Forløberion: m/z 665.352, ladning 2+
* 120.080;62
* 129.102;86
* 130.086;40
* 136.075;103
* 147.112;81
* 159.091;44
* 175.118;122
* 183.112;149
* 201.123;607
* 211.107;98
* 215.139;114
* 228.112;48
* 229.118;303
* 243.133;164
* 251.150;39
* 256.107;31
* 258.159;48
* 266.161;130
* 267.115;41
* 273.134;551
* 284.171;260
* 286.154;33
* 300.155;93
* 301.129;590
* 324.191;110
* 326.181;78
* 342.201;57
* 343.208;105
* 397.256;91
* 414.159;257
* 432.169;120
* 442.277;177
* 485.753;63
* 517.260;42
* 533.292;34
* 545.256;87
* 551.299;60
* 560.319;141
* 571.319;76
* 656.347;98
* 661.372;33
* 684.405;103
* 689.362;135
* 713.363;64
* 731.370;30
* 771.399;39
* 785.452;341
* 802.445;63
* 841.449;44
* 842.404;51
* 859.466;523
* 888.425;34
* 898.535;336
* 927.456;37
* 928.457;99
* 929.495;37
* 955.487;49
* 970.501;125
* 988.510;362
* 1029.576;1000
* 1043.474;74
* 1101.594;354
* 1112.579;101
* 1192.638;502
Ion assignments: y9 at 1029.58, b2 at 301.13, a2 at 273.13, y10 at 1192.64, y7 at 785.45, y8 at 898.54, b3-H2O at 414.16, y4 at 442.28, LE internal at 243.13, y1 at 175.12, b3 at 432.17, IT internal at 215.14, y3 at 343.21, immonium Y at 136.08, y6 at 684.41, precursor-H2O++ at 656.35, b4 at 545.26, y3-NH3 at 326.18, y5 at 571.32, a4 at 517.26, b7 at 888.43
Shortlist:
1. HYMITLEVPAR, probability 99%
Elemental formula: C60H96N16O16S | Share of listed intensity explained: 50% | Bond coverage: 9 of 10 | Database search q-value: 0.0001 | Protein match: Mitochondrial chaperone BCS1 (BCS1L, Q9Y276) | Position in protein: 46-56 | Species: Homo sapiens | Residues the ladder does not order: P9-A10
Probably co-isolated: EVLEGLEYLHK/2 at m/z 665.36, with y1 at 147.11, b2 at 229.12, y2 at 284.17, b3 at 342.20, y3 at 397.26, y4 at 560.32, y5 at 689.36, y6 at 802.45, y7 at 859.47, y8 at 988.51, y9 at 1101.59

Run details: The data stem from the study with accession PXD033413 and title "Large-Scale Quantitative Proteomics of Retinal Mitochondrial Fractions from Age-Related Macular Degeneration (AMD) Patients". Derived from Homo sapiens. Recorded for this sample: material: retinal pigment epithelium, organelle-enriched fraction; clinical group: no AMD (Minnesota Grading System stage 1). The proteins underwent trypsin digestion. The instrument was Orbitrap Fusion Lumos.